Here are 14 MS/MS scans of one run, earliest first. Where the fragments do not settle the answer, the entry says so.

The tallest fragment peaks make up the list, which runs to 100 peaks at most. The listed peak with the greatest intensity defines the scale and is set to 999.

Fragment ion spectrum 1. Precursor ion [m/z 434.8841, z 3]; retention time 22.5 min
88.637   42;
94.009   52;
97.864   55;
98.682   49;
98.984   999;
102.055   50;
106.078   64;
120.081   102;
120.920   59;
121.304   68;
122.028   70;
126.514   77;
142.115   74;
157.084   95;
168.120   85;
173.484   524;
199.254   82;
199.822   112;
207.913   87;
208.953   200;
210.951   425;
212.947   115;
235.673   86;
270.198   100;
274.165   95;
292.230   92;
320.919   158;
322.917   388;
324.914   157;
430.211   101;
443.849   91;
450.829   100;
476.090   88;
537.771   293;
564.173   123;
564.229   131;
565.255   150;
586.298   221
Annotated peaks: no assignments
Best hit: no reliable match

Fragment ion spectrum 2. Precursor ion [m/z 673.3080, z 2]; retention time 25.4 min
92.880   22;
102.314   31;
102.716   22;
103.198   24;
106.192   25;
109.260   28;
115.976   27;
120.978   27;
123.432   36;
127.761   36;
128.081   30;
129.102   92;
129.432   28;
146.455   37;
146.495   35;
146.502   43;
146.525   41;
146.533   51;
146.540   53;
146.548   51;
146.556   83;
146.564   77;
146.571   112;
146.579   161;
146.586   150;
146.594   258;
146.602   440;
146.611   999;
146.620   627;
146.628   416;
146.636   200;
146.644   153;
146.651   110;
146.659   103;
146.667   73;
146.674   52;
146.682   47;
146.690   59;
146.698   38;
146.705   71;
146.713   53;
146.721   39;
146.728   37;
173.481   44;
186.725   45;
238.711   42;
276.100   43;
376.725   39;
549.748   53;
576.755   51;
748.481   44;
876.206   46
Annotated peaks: no assignments
Best hit: no confident match

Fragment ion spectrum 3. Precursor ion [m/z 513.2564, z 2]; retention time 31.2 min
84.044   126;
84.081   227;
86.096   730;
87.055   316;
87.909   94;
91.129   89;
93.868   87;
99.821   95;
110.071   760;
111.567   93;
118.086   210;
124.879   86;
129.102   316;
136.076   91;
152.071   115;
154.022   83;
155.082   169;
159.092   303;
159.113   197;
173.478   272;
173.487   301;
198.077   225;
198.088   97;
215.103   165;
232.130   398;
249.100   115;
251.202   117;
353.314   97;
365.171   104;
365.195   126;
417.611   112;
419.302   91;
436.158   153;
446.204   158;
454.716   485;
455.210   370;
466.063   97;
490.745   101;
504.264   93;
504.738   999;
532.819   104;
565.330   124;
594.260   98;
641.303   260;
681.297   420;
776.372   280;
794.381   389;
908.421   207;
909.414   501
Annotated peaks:
118.086: y1
232.130: y2
365.195: b3
594.260: b5
681.297: b6
794.381: b7
908.421: b8
454.716: b8++
215.103: y2-NH3
909.414: y8-NH3
455.210: y8-NH3++
776.372: b7-H2O
446.204: b8-NH3++
504.738: parent-NH3++
84.044: imm. Q-NH3
86.096: imm. L/I
87.055: imm. N
110.071: imm. H
Best hit: VQHNDSLNV (fairly confident)

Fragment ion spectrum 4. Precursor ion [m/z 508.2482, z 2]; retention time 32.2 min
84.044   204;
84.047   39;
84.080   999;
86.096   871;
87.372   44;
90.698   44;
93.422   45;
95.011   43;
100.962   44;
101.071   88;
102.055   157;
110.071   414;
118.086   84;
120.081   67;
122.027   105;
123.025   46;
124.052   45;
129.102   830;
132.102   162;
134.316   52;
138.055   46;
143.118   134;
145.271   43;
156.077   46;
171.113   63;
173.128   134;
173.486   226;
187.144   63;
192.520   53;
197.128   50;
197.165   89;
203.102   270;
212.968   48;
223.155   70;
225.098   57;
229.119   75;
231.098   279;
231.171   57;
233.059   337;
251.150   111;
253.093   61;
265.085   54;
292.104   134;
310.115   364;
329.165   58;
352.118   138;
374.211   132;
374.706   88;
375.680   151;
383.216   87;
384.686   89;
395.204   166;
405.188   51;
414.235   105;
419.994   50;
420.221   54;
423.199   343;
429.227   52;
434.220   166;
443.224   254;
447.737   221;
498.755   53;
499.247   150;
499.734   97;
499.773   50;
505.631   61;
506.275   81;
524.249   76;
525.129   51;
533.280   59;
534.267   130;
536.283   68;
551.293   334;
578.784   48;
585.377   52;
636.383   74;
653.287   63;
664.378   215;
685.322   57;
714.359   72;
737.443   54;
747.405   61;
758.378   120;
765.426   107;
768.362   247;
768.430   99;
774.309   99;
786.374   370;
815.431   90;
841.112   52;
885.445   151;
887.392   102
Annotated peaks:
122.027: y1
352.118: y3
774.309: y7
887.392: y8
414.235: b4
551.293: b5
664.378: b6
765.426: b7
383.216: b7++
447.737: b8++
233.059: y2-H2O
533.280: b5-H2O
534.267: b5-NH3
374.211: b7-H2O++
374.706: b7-NH3++
636.383: a6
499.247: parent-H2O++
499.734: parent-NH3++
310.115: internal GDH
423.199: internal IGDH
84.044: imm. E-H2O
84.080: imm. K-NH3
86.096: imm. L/I
102.055: imm. E
110.071: imm. H
Best hit: KIGDHITEC (confident)
Protein's organism: Homo sapiens

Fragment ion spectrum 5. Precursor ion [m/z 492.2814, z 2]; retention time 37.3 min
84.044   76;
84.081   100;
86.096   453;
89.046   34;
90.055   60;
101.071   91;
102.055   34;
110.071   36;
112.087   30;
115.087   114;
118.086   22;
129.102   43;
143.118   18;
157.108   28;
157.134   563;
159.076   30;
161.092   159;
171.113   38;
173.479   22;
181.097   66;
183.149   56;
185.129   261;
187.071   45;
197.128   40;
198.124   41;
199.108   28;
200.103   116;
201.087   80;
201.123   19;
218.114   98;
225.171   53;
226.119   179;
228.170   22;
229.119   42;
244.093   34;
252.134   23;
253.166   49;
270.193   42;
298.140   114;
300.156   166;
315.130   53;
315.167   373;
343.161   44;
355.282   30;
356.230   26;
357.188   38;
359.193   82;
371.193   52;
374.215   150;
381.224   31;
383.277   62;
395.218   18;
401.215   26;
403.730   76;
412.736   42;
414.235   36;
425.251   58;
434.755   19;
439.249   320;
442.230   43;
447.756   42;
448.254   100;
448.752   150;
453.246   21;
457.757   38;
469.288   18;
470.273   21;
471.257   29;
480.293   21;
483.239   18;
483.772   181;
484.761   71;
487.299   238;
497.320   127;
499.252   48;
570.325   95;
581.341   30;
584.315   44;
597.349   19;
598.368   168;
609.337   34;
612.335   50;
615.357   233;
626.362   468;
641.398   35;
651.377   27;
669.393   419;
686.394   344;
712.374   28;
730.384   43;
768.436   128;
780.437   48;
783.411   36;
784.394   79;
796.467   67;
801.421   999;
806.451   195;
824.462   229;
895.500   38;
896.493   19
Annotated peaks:
90.055: y1
218.114: y2
315.167: y3
414.235: y4
228.170: b2
356.230: b3
471.257: b4
570.325: b5
669.393: b6
447.756: b8++
200.103: y2-H2O
201.087: y2-NH3
298.140: y3-NH3
453.246: b4-H2O
651.377: b6-H2O
641.398: a6
84.044: imm. Q-NH3
84.081: imm. K-NH3
101.071: imm. Q
Best hit: KVQDVVPQA (confident)
Protein's organism: Homo sapiens
Looks chimeric with: ALDAQLRQA, 2+, precursor 493.28. Ions: b2 185.129, b3 300.156, b4 371.193, y3 374.215, y4 487.299, b5 499.252, b6 612.335, y5 615.357, y6 686.394, b7 768.436, y7 801.421, b8 896.493

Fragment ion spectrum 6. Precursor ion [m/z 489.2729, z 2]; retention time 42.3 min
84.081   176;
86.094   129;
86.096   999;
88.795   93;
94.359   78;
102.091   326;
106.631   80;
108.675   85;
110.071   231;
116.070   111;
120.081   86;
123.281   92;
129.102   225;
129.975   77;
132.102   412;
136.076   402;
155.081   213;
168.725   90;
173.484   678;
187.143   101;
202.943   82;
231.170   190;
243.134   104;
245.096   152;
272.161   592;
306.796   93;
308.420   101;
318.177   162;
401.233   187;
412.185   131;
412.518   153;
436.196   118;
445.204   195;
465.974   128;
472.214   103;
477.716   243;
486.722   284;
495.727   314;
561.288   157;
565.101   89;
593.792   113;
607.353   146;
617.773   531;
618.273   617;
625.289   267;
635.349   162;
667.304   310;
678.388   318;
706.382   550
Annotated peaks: no assignments
Best hit: unknown

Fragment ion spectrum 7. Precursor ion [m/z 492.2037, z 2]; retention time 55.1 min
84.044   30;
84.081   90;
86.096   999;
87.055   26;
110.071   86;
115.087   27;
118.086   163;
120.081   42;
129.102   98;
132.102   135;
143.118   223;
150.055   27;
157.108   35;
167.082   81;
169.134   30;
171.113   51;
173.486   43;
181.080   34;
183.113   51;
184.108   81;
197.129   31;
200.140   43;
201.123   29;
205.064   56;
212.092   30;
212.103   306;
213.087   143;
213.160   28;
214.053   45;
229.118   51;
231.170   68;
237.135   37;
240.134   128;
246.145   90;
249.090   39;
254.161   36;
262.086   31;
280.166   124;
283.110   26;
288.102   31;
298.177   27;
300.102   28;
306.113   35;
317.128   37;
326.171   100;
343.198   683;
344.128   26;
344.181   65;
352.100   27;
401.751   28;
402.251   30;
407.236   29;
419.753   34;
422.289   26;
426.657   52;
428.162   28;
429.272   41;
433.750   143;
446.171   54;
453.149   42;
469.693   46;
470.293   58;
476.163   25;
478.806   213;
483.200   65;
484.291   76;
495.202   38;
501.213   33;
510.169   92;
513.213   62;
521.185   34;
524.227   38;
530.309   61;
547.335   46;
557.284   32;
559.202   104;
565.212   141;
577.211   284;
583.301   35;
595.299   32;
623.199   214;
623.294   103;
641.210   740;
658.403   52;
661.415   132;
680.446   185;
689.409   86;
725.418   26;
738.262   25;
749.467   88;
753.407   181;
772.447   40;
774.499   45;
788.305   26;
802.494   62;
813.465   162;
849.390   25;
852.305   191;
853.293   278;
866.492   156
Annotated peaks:
118.086: y1
246.145: y2
343.198: y3
205.064: b2
510.169: b5
641.210: b6
738.262: b7
229.118: y2-NH3
326.171: y3-NH3
446.171: b5-CH4SO
577.211: b6-CH4SO
623.199: b6-H2O
483.200: parent-H2O++
288.102: internal MSS-H2O
306.113: internal MSS
453.149: internal M[Oxidation]MSS
84.044: imm. Q-NH3
Best hit: GM[Oxidation]MSSMPQV (leaning) / GMMSSM[Oxidation]PQV (doubtful) / GMM[Oxidation]SSMPQV (doubtful)
Too few site-determining ions to place the modification firmly.
Protein's organism: Homo sapiens

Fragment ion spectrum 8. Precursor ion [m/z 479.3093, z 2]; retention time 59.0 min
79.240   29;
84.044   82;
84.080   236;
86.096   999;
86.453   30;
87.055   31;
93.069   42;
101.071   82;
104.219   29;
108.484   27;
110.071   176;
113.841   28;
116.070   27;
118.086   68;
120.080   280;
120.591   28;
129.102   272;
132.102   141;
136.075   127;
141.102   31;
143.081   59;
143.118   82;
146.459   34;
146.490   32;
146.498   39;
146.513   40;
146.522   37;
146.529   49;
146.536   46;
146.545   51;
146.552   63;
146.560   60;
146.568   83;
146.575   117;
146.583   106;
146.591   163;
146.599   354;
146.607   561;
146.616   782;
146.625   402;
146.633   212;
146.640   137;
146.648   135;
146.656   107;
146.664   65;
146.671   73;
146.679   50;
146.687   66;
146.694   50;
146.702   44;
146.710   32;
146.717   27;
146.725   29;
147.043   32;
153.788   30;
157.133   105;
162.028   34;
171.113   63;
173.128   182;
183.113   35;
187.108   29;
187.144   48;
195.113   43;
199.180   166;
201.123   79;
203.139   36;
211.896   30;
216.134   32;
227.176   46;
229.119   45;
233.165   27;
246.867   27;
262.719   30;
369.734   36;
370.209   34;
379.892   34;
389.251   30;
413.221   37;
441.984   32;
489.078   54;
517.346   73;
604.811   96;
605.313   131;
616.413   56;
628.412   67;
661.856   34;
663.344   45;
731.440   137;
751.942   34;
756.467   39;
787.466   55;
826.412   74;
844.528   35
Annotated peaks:
132.102: y1
389.251: y3
517.346: y4
616.413: y5
731.440: y6
844.528: y7
227.176: b2
199.180: a2
84.080: imm. K-NH3
86.096: imm. L/I
Best hit: LLDVKTRL (fairly confident)

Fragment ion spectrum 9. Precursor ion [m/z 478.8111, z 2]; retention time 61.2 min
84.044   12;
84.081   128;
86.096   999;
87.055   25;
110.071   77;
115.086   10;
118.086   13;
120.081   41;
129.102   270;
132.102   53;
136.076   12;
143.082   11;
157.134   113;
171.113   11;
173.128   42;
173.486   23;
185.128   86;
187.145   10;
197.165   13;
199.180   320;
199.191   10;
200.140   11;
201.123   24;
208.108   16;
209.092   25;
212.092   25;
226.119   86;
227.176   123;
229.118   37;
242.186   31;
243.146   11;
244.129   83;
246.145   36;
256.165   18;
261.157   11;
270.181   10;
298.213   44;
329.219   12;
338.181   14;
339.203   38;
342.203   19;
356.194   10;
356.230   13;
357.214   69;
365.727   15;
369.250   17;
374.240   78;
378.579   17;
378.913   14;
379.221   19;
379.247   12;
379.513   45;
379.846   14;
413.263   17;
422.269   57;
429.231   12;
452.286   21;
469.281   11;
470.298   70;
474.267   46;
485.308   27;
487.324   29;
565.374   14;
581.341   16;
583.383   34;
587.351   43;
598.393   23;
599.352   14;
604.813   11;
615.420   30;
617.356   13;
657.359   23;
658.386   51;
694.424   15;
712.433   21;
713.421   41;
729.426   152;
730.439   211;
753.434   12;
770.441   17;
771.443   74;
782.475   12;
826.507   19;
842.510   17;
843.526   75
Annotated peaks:
132.102: y1
246.145: y2
374.240: y3
487.324: y4
615.420: y5
365.727: y6++
843.526: y7
422.269: y7++
227.176: b2
342.203: b3
470.298: b4
583.383: b5
413.263: b7++
229.118: y2-NH3
356.230: y3-H2O
357.214: y3-NH3
598.393: y5-NH3
712.433: y6-H2O
713.421: y6-NH3
826.507: y7-NH3
452.286: b4-H2O
565.374: b5-H2O
199.180: a2
242.186: internal KI
243.146: internal KN
244.129: internal DK
485.308: internal DKIK
84.081: imm. K-NH3
86.096: imm. L/I
87.055: imm. N
Best hit: LLDKIKNL (confident)
Protein's organism: Homo sapiens

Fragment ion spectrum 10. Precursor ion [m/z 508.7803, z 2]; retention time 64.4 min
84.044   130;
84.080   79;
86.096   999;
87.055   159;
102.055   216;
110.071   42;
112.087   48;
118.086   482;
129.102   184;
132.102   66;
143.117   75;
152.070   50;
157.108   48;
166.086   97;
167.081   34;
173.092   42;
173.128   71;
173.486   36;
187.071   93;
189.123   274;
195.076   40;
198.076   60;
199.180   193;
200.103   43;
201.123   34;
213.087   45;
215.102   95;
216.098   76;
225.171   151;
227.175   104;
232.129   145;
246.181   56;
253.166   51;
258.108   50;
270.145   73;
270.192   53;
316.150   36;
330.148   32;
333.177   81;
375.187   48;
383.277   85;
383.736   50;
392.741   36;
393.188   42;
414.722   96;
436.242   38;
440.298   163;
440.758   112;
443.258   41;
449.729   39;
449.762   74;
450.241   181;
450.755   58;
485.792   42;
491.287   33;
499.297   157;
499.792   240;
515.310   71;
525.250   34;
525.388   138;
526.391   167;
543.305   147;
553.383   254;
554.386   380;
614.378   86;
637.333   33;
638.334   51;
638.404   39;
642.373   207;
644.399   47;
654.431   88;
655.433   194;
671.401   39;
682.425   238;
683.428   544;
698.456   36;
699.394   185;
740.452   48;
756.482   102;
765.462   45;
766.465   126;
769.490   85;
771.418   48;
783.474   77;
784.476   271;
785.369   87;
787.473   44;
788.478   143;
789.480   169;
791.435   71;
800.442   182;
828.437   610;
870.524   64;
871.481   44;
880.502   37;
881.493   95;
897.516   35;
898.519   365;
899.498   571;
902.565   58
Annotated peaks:
118.086: y1
189.123: y2
375.187: y4
270.192: b2
543.305: b4
642.373: b5
699.394: b6
828.437: b7
414.722: b7++
450.241: b8++
253.166: b2-NH3
515.310: a4
614.378: a5
671.401: a6
800.442: a7
258.108: internal GEA
84.044: imm. E-H2O
86.096: imm. L/I
102.055: imm. E
112.087: imm. R-NH3
Best hit: RISWVGEAV (fairly confident)
Protein's organism: Homo sapiens
Looks chimeric with: RLLGLETNV, 2+, precursor 507.80. Ions: y2 232.129, y3 333.177, b3 383.277, b4 440.298, b5 553.383, b6 682.425, b7 783.474, b8 897.516

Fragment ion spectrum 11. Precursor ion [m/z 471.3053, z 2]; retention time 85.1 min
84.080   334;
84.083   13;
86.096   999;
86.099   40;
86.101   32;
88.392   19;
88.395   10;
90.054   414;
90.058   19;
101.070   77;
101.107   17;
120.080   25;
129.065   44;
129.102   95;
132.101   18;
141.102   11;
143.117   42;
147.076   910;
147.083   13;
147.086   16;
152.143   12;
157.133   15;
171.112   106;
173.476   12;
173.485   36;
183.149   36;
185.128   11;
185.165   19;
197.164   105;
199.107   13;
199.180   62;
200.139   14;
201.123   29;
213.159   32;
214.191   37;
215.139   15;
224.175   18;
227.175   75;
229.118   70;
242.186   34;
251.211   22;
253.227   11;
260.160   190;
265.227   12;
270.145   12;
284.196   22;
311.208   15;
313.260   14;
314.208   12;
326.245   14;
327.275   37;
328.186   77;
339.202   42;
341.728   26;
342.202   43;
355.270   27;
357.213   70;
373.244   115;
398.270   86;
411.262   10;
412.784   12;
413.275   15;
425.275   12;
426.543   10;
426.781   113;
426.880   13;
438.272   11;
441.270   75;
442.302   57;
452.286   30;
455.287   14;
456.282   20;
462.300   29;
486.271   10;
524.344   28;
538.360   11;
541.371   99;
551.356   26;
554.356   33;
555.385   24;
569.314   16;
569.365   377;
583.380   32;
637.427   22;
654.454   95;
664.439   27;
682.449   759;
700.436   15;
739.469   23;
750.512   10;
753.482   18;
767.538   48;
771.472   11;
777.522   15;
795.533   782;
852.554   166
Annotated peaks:
90.054: y1
147.076: y2
260.160: y3
373.244: y4
242.186: b2
357.213: b3
569.365: b5
682.449: b6
341.728: b6++
795.533: b7
398.270: b7++
852.554: b8
426.781: b8++
129.065: y2-H2O
224.175: b2-H2O
339.202: b3-H2O
452.286: b4-H2O
551.356: b5-H2O
664.439: b6-H2O
777.522: b7-H2O
101.107: a1
214.191: a2
541.371: a5
654.454: a6
767.538: a7
462.300: parent-H2O++
143.117: internal LG-CO
171.112: internal LG
185.165: internal LV-CO
199.180: internal LL-CO
201.123: internal LD-CO
213.159: internal LV
227.175: internal LL
229.118: internal LD
284.196: internal LLG
326.245: internal LVL
328.186: internal DLV
342.202: internal LDL
441.270: internal LDLV
84.080: imm. K-NH3
86.096: imm. L/I
Best hit: KLDLVLLGA (fairly confident)
Protein's organism: Homo sapiens

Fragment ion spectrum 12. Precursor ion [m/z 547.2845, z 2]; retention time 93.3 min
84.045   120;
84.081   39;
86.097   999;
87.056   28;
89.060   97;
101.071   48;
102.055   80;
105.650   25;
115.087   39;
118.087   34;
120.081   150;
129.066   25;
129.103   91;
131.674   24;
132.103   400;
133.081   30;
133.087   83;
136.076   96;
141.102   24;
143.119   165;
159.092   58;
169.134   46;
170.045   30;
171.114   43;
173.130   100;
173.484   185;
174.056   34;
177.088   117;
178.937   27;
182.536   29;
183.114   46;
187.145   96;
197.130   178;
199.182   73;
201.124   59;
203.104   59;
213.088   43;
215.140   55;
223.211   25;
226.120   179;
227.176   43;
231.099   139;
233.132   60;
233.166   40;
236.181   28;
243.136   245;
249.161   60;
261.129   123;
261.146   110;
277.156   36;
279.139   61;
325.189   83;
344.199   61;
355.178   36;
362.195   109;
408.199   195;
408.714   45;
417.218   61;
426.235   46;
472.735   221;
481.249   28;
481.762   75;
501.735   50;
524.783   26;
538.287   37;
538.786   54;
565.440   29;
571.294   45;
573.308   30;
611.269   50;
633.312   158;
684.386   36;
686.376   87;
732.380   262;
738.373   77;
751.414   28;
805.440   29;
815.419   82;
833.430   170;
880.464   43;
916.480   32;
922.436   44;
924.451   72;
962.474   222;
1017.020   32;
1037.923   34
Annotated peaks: no assignments
Best hit: none found

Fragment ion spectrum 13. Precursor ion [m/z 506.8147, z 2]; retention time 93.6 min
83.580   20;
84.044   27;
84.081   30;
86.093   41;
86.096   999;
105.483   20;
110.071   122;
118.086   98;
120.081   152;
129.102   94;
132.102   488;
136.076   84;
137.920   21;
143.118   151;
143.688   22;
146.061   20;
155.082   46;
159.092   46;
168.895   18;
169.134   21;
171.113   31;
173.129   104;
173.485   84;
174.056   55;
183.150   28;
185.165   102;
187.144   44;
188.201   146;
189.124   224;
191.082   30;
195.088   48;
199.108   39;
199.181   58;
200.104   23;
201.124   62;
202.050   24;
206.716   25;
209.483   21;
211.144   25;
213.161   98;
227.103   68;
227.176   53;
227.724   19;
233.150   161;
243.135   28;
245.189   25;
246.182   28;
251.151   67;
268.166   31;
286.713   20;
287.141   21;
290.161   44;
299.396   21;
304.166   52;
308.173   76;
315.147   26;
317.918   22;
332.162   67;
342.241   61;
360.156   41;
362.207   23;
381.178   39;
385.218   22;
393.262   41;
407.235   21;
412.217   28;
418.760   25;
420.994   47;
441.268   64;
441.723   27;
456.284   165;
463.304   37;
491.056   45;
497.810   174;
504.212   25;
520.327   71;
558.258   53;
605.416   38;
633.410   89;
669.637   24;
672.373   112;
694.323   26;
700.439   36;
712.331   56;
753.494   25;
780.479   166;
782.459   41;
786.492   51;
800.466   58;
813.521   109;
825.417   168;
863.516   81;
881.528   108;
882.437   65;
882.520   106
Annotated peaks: no assignments
Best hit: unidentified

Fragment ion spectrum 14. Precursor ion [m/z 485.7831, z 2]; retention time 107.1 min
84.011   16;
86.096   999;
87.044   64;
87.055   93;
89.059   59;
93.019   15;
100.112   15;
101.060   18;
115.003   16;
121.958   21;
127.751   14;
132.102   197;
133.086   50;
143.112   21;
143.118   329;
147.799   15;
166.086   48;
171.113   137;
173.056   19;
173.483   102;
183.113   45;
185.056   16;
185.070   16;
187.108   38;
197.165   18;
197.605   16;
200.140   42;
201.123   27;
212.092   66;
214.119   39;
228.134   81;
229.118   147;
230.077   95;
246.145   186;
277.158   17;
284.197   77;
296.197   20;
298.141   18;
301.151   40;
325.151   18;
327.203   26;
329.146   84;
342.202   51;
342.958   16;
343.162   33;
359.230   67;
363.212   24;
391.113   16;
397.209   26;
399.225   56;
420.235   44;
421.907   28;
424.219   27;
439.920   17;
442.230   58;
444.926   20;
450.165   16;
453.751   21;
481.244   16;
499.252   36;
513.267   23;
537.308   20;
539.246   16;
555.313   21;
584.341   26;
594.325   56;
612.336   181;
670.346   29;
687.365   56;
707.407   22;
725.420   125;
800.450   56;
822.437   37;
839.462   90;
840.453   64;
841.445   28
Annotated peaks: no assignments
Best hit: unidentified

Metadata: Sample source (organism): Homo sapiens. A protease was not used on the sample before the peptides were measured. The instrument in this experiment was Orbitrap Fusion; ions were fragmented by HCD.